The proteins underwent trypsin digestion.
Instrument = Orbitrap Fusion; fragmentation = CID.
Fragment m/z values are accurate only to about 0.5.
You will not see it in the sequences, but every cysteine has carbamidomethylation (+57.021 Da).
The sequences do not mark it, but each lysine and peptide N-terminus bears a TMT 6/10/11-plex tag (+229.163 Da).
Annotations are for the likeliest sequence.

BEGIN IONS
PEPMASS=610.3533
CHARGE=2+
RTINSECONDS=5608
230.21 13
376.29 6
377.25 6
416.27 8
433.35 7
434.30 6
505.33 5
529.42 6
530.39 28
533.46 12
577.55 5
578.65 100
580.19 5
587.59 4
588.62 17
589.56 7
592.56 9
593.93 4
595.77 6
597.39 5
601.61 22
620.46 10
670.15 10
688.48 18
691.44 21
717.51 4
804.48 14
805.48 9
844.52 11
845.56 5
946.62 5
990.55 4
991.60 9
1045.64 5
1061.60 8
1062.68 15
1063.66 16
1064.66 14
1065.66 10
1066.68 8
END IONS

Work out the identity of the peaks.
691.44 y6, 804.48 y7, 416.27 b1, 529.42 b2, 717.51 b4, 946.62 b6, 1045.64 b7, 588.62 a3, 601.61 precursor-H2O 2+, 805.48 y7 M+1

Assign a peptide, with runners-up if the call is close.
WISTQTVR, secure

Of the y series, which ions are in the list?
y6 and y7.